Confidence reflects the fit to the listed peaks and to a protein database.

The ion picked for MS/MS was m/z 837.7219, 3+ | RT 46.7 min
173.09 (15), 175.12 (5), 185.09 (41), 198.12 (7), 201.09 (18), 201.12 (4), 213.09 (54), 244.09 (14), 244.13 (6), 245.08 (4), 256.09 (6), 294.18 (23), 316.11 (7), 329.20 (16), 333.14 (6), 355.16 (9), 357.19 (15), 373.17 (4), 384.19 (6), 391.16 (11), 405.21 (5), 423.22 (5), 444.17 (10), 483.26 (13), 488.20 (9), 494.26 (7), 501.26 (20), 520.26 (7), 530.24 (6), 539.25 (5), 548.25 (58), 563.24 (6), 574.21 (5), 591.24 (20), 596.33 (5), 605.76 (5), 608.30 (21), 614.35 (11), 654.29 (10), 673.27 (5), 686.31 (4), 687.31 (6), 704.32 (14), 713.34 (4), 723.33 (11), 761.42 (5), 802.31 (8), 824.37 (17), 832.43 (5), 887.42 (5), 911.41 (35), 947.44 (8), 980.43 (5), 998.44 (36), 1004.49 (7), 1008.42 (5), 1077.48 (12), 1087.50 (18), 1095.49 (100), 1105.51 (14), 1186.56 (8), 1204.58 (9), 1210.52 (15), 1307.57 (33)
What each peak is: 1095.49 y10 | 548.25 y10 2+ | 213.09 internal PD | 185.09 internal PS | 998.44 y9 | 911.41 y8 | 1307.57 y12 | 294.18 y2 | 608.30 y5 | 591.24 b5 | 201.09 b2 | 1087.50 b10-H2O | 824.37 y7 | 1210.52 y11 | 173.09 a2 | 244.09 internal DQ | 704.32 b6 | 1105.51 b10 | 1077.48 y10-H2O | 723.33 y6 | 391.16 internal DQF | 654.29 y12 2+ | 444.17 b4 | 488.20 internal PSSTD | 1204.58 b11 | 947.44 b8 | 1186.56 b11-H2O | 316.11 b3 | 494.26 y4 | 563.24 a5 | 244.13 internal KD | 574.21 b5-NH3 | 423.22 y3 | 605.76 y11 2+ | 539.25 y10-H2O 2+ | 405.21 y3-H2O | 980.43 y9-H2O | 373.17 internal DGTV | 245.08 internal ED | 686.31 b6-H2O | 201.12 internal TV
Possible identities: {"AEDQFLKDGTVPDPSSTDNAEFK": "99%"}
Theoretical neutral mass: 2510.1449 Da; Cleavages seen: 18 of 22; Protein: Adenosylhomocysteinase (PHATRDRAFT_18319, B7FT14); Protein positions: 150-172; Order taken from the database: A1-E2, K7-D8, G9-T10, F22-K23

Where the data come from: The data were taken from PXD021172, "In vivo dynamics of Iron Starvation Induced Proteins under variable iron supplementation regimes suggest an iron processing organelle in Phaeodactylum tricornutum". Sample source (organism): Phaeodactylum tricornutum. The sample: material: cells. Proteolytic enzyme: trypsin. Acquisition was done on Q Exactive Plus.